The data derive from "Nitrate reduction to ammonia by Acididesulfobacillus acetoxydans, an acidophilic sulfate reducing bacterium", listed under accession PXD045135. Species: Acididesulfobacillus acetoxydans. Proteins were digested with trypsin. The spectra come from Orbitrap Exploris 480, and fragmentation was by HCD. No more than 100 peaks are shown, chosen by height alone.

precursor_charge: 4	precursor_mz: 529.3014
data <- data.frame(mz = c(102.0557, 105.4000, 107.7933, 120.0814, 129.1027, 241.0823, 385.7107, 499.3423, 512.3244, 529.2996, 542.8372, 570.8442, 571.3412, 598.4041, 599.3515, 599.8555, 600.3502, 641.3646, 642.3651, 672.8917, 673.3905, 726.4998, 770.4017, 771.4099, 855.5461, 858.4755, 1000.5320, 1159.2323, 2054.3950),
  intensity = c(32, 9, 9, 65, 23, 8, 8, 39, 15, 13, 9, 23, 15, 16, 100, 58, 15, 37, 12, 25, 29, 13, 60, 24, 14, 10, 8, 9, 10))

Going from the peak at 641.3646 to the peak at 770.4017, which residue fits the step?
The observed gap, 129.0371, agrees with the residue mass of glutamate (E), 129.0426.

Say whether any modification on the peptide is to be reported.
Negative.

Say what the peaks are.
imm(E) 102.06
imm(F) 120.08
b6++ 385.71
y4 499.34
b4 512.32
parent++++ 529.30
y10++ 570.84
y10++ 13C 571.34
y5 598.40
y11++ 599.35
y11++ 13C 599.86
b5 641.36
b5 13C 642.37
y12++ 672.89
y12++ 13C 673.39
y6 726.50
b6 770.40
b6 13C 771.41
y7 855.55

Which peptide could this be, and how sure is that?
1. LRLEEEFGGEVEKVPVKR, almost certain